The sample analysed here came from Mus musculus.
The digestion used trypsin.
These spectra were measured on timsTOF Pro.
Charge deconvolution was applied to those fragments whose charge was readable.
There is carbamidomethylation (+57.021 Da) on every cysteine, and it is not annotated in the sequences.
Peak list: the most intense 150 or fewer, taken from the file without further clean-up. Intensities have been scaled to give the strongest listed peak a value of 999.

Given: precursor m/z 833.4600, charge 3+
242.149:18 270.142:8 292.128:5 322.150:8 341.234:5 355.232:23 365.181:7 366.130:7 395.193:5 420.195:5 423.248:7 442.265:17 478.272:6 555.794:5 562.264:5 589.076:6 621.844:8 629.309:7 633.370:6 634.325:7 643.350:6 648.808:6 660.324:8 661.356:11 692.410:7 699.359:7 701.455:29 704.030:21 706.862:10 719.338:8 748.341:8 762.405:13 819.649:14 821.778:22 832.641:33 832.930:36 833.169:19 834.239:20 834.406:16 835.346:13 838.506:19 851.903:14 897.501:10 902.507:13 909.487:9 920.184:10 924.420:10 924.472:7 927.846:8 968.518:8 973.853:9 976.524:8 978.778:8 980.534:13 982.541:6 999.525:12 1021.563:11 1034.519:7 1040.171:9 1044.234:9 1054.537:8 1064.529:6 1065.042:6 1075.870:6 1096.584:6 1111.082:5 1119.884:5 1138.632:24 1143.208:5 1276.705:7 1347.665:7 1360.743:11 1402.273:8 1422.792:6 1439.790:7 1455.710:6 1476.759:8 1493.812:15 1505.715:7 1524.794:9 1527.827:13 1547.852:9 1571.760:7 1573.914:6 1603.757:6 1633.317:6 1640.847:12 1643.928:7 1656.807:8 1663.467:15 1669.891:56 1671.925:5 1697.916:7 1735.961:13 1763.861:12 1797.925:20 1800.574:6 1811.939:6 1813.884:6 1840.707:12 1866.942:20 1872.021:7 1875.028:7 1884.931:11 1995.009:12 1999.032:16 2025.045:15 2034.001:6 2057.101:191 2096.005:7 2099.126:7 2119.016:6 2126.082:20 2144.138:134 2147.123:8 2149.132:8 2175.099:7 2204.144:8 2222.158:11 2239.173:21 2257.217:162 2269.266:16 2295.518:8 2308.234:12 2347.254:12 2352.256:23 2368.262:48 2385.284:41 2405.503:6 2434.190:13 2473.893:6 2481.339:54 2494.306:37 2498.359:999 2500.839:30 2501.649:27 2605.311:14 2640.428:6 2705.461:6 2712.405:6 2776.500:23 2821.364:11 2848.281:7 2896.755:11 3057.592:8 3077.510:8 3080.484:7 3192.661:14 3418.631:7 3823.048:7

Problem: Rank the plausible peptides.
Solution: LQLSPSHYALLHYHHGAVTLLK
Estimated probability: 0.99

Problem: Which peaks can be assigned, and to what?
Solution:
701.46,y7+
838.51,y8+
1138.63,y10+
1735.96,y15+
980.53,y17++
2057.10,y18+
2144.14,y19+
2257.22,y20+
2385.28,y21+
242.15,b2+
355.23,b3+
442.27,b4+
555.79,b10++
1360.74,b12+
762.41,b13++
1797.93,b15+
2025.05,b18+
2126.08,b19+
2239.17,b20+
2352.26,b21+
2368.26,y21-NH3+
1054.54,b19-H2O++
2222.16,b20-NH3+
1111.08,b20-H2O++
2498.36,prec+
322.15,int PSH

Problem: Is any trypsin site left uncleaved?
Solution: Zero missed sites.

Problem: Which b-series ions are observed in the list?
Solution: b2, b3, b4, b10, b12, b13, b15, b18, b19, b20 and b21.

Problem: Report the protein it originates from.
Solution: ER membrane protein complex subunit 1 (Emc1, Q8C7X2), residues 294 to 315.

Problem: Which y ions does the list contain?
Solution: y7, y8, y10, y15, y17, y18, y19, y20 and y21.